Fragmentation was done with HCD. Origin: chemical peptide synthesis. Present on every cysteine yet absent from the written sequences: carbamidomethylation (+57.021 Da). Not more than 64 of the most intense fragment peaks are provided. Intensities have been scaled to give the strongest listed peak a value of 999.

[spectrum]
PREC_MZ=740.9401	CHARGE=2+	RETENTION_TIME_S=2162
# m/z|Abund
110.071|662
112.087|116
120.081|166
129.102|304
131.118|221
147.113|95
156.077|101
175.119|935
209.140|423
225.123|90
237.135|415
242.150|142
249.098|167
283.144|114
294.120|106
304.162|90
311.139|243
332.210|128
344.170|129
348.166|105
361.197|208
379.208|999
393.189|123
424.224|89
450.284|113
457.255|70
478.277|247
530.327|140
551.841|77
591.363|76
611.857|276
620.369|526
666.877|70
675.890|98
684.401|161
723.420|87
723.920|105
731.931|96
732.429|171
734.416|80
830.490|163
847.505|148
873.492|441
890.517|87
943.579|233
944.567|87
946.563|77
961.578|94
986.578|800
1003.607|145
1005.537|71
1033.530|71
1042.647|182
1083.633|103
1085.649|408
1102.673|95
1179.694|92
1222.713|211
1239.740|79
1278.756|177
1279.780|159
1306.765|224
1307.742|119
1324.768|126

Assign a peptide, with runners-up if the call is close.
  LQHVLGFRLIER (99%)

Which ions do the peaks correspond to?
ion	m/z
immonium H	110.071
immonium R-NH3	112.087
immonium F	120.081
y_1	175.119
int(HV-CO)	209.140
b_2-NH3	225.123
int(HV)	237.135
b_2	242.150
y_2	304.162
b_3-H2O	361.197
b_3	379.208
a_4	450.284
b_4	478.277
y_4	530.327
y_9++	551.841
b_5	591.363
y_10-NH3++	611.857
y_10++	620.369
y_11-NH3++	675.890
y_11++	684.401
prec-H2O++	731.931
prec-NH3++	732.429
y_7-NH3	873.492
y_7	890.517
y_8-NH3	986.578
y_8	1003.607
y_9-NH3	1085.649
y_9	1102.673
y_10-NH3	1222.713
y_10	1239.740
b_11	1306.765

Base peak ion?
The m/z 379.208 peak is b_3, meaning the first 3 residues (LQH), charge 1+.

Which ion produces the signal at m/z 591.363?
The peak at m/z 591.363 is the ion b_5, which here means the first 5 residues (LQHVL), charge 1+.

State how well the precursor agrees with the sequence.
m/z (calc) = 740.9410; error = -1.2 ppm.